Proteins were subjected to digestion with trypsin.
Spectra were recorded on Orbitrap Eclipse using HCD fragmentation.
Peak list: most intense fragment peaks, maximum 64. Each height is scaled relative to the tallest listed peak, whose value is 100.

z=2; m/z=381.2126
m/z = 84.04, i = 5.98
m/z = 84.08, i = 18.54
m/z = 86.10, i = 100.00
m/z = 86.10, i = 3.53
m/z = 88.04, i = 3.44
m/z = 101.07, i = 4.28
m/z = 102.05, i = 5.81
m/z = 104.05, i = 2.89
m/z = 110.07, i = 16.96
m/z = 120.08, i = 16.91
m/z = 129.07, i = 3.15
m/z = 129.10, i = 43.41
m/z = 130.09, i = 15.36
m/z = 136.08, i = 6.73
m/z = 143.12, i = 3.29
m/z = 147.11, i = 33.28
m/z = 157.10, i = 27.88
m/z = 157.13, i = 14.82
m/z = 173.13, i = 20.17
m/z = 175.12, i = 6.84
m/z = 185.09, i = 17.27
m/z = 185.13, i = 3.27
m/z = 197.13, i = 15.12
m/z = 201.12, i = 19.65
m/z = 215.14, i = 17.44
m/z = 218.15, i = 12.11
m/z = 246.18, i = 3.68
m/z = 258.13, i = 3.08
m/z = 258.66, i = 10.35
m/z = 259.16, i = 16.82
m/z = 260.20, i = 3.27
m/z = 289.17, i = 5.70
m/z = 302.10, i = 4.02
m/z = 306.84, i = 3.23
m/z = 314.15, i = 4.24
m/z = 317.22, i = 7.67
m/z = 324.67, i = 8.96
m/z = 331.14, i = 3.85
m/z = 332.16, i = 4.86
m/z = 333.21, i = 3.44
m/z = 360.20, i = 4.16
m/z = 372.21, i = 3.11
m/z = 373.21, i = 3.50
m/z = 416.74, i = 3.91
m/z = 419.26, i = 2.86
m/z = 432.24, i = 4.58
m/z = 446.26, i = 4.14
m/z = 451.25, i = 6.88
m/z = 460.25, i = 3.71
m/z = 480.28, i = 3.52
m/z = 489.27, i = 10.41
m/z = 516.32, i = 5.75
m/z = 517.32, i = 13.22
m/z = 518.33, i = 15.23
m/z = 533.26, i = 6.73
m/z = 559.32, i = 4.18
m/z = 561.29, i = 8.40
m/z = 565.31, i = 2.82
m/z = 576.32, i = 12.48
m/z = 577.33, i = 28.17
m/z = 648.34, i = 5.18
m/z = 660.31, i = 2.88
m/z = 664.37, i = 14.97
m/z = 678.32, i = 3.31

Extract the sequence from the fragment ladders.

The 2+ precursor at m/z 381.2126 corresponds to a neutral mass of 760.411 Da.

y fragments, read from the C-terminus, starting with one water and one proton (19.018):
y1 147.11: +128.09 = K
y2 246.18: +99.07 = V
y3 333.21: +87.03 = S
y4 480.28: +147.07 = F
y5 577.33: +97.05 = P
y6 664.37: +87.04 = S
Remaining mass between the last y ion and MH+: 97.05 = P

This spectrum was matched to PSPFSVK, which has a computed mass of 760.412 Da.

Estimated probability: 0.99
Fragment assignments:
| m/z | ion |
|---|---|
| 84.08 | immonium K-17 |
| 120.08 | immonium F |
| 129.10 | y1-18 |
| 130.09 | y1-17 |
| 147.11 | y1 |
| 157.10 | a2 |
| 185.09 | b2 |
| 246.18 | y2 |
| 289.17 | y5(2+) |
| 314.15 | internal-SPF-18 |
| 332.16 | internal-SPF |
| 333.21 | y3 |
| 372.21 | precursor-18(2+) |
| 480.28 | y4 |
| 559.32 | y5-18 |
| 577.33 | y5 |
| 664.37 | y6 |